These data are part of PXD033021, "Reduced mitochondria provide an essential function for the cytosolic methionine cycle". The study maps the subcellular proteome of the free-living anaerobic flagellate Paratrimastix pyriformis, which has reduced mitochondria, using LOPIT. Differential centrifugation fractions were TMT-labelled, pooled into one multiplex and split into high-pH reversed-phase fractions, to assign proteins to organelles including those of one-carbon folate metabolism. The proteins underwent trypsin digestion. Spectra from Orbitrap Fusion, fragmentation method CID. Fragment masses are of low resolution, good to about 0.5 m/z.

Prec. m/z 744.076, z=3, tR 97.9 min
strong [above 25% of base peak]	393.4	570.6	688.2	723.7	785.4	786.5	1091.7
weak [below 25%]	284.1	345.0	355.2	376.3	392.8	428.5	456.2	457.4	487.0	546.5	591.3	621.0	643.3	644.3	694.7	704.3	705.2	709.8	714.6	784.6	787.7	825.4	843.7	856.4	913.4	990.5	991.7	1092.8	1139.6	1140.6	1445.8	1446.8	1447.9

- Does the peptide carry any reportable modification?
  Yes, namely a TMT 6/10/11-plex tag on the N-terminus and a TMT 6/10/11-plex tag on K17.

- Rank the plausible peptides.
  1. [+229.1629]-GENIVTFTPEGAPPSQK[+229.1629] (prob. 99%)

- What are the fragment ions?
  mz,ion
376.3,y1+ +K[+229.1629]
591.3,y3+ +SQ
345.0,y4++ +P
785.4,y5+ +P
393.4,y5++
856.4,y6+ +A
913.4,y7+ +G
1139.6,y9+ +PE
570.6,y9++
621.0,y10++ +T
694.7,y11++ +F
643.3,b4+
990.5,b7+ +VTF
1091.7,b8+ +T
546.5,b8++
1445.8,b12+
723.7,b12++
825.4,b6-H2O+
714.6,b12-H2O++
688.2,y4+ or b11++
644.3,b4+ 13C
786.5,y5+ 13C
1140.6,y9+ 13C
1446.8,b12+ 13C

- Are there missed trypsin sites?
  No missed cleavages.

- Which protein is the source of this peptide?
  Sm protein B (PAPYR_8010, A0ABQ8UBN9), residues 74 to 90.